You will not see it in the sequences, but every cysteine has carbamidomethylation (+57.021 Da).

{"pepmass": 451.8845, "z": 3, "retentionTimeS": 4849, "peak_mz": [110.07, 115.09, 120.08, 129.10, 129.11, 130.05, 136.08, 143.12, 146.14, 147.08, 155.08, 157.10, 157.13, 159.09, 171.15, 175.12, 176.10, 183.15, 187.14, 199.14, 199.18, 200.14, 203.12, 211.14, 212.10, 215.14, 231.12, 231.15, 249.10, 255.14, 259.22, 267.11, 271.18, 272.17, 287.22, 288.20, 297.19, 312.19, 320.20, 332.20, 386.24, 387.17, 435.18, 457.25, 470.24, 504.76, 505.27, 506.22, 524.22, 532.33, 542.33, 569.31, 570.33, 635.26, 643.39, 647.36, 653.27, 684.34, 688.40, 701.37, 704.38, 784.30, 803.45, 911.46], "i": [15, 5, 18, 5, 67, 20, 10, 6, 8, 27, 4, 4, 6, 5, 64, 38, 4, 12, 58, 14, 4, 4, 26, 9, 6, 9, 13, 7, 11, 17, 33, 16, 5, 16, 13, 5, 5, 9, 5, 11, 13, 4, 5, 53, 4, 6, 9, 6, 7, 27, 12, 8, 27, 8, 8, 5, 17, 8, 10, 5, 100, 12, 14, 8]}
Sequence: EHWAEMLANPR, confident
Bond coverage: 7 of 10
Protein: Synaptotagmin-3 (SYT3, Q9BQG1)
Location: 548-558
Taxon: Homo sapiens
Precursor neutral mass: 1352.632 Da
Residues the ladder does not order: E1-H2, W3-A4, A8-N9
What each peak is: y1 175.12 | y2 272.17 | y4 457.25 | y5 570.33 | y6 701.37 | b2 267.11 | b4 524.22 | b5 653.27 | b6 784.30 | y2-NH3 255.14 | y6-NH3 684.34 | b2-H2O 249.10 | b3-H2O 435.18 | b4-H2O 506.22 | b5-H2O 635.26 | int. WAE 387.17 | imm. H 110.07 | imm. W 159.09

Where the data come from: The analysed material came from Homo sapiens. Conditions of this sample: material: brain tissue, entorhinal cortex; clinical group: Alzheimer's disease (Braak stage III-IV); extract: NAS-d3 chemical acetylation, unenriched peptides (global proteome and acetylome). Digest: trypsin. Acquired on Q Exactive HF with HCD.